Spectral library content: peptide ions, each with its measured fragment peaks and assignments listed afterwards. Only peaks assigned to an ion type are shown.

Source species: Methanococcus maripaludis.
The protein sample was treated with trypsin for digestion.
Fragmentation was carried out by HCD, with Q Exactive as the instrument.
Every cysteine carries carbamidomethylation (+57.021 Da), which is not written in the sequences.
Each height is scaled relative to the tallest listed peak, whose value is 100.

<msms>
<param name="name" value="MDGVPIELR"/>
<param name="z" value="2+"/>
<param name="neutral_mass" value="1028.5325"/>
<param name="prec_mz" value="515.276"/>
<mzs>72.082 86.097 102.056 104.054 158.093 169.134 173.056 175.119 183.150 197.129 211.144 243.135 247.075 272.125 288.204 304.097 314.195 340.187 375.171 403.165 417.247 453.272 530.331 610.357 627.384 726.452 783.474 881.475 898.501</mzs>
<intensities>16.06 49.32 2.75 50.88 3.17 2.04 1.92 13.49 4.18 15.98 3.00 3.27 2.84 17.88 17.68 10.11 12.98 5.05 24.77 2.20 4.70 1.88 3.75 4.25 100.00 3.91 12.85 1.84 20.90</intensities>
<label>"immonium V" "immonium L/I" "immonium E" "immonium M" "y1-NH3" "int(VP-CO)" "int(DG)" "y1" "int(PI-CO)" "int(VP)" "int(PI)" "int(IE)" "b2" "int(DGV)" "y2" "b3" "y5 2+" "int(PIE)" "a4" "b4" "y3" "int(PIEL)" "y4" "y5-NH3" "y5" "y6" "y7" "y8-NH3" "y8"</label>
</msms>
Estimated probability: 0.99

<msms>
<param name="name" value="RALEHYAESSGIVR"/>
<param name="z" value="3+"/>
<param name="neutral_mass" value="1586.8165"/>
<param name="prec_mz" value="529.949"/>
<mzs>110.072 136.076 158.093 175.120 185.165 207.113 213.160 235.108 257.161 274.188 304.170 341.231 385.702 421.220 442.278 444.294 470.274 485.743 523.946 579.338 590.305 592.281 607.333 618.358 729.391 747.401 770.397 800.429 818.439 981.503</mzs>
<intensities>57.08 100.00 3.23 22.28 19.48 8.72 5.21 6.58 5.01 3.12 82.28 5.32 33.79 21.55 7.31 9.52 63.57 13.96 3.70 13.77 2.97 4.56 83.94 43.14 7.79 48.51 3.01 4.96 74.07 22.96</intensities>
<label>"immonium H" "immonium Y" "y1-NH3" "y1" "int(IV-CO)" "int(YA-CO)" "int(IV)" "int(YA)" "y2-NH3" "y2" "b5 2+" "b3" "b6 2+" "b7 2+" "a4" "y4" "b4" "b8 2+" "precursor-H2O 3+" "a5" "b5-NH3" "b11-H2O 2+" "b5" "y6" "y7-H2O" "y7" "b6" "y8-H2O" "y8" "y9"</label>
</msms>
Estimated probability: 0.99